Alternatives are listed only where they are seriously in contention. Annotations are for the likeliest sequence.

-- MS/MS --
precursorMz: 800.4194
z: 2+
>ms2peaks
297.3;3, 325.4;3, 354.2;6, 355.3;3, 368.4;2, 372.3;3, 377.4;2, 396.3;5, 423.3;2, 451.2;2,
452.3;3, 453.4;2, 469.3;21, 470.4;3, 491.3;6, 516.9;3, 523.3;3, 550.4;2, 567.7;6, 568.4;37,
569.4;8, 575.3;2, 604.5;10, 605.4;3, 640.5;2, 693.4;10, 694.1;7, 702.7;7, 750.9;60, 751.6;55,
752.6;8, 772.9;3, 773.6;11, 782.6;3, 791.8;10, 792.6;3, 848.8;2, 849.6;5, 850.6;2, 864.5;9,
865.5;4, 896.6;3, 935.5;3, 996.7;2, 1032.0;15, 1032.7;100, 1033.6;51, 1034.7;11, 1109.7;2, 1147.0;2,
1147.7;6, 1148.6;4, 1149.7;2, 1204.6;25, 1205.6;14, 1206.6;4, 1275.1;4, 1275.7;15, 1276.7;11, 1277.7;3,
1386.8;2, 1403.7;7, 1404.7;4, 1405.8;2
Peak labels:
a3 297.3
b3 325.4
a4 368.4
y3 377.4
b4 396.3
y4 491.3
y9 2+ 516.9
b6-H2O 550.4
b6 568.4
b6 M+1 569.4
y5 604.5
y5 M+1 605.4
y13-H2O 2+ 693.4
y14 2+ 750.9
y6 751.6
y6 M+1 752.6
parent-H2O 2+ 791.8
b9 849.6
b9 M+1 850.6
y7 864.5
y7 M+1 865.5
y8 935.5
b10 996.7
y9 1032.7
y9 M+1 1033.6
b11 1109.7
y10 1147.7
y10 M+1 1148.6
y11 1204.6
y12 1275.7
y12 M+1 1276.7
y13-NH3 1386.8
y13 1403.7
y13 M+1 1404.7
Top hit: VPQAGDPALFLNMAR - 99%
Elemental formula: C71H114N20O20S; Calculated mass: 1598.8239 Da; Intensity explained: 76%; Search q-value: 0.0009; Order taken from the database: M13-R15

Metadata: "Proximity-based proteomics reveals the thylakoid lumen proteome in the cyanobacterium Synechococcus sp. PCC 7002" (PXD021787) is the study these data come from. Species listed for the study: Synechococcus sp. and Picosynechococcus sp. PCC 7002. Sample details: strain: PCC 7002; material: cells; medium: A+ medium, 37 °C, continuous light; treatment: biotin-phenol 2.5 mM 30 min then H2O2 10 mM 1 min (APEX2 labelling); extract: streptavidin enrichment of biotinylated proteins, on-bead trypsin digest. The proteins had been digested by trypsin. MS used: Q Exactive HF-X. The fragment scans are low resolution (about ±0.5 m/z).